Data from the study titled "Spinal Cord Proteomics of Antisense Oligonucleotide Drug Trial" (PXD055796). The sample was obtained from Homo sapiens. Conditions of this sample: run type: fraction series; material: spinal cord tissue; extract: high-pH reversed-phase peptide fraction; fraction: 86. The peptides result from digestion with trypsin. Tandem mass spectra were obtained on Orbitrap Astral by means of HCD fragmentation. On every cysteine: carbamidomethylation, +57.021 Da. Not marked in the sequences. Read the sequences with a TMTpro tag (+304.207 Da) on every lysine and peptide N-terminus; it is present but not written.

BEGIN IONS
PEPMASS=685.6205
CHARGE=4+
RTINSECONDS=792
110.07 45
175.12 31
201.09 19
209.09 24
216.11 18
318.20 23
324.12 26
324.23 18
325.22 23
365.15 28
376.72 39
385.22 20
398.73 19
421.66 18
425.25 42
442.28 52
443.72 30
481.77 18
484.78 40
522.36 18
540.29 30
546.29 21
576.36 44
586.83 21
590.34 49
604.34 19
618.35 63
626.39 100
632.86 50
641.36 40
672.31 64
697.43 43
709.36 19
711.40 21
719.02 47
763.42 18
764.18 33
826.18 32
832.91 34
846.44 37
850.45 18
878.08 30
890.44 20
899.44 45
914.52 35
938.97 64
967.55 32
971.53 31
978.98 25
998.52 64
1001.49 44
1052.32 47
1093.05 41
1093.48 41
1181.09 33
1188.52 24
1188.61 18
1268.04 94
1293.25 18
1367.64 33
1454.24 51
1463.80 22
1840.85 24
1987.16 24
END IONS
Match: LELGHNPLTYAGEEDGLALPGLR (90%)
Mods: only the fixed ones | Monoisotopic mass: 2738.4564 Da | Precursor mass error: -1.3 ppm | Intensity explained: 17% | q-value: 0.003 | Protein match: Chondroadherin-like protein (CHADL, Q6NUI6) | Position in protein: 235-257
Peak labels:
* 110.07 = Imm-H
* 175.12 = y1
* 425.25 = y4-NH3
* 442.28 = y4
* 484.78 = b6++
* 626.39 = y6
* 850.45 = b13++
* 1093.05 = b18++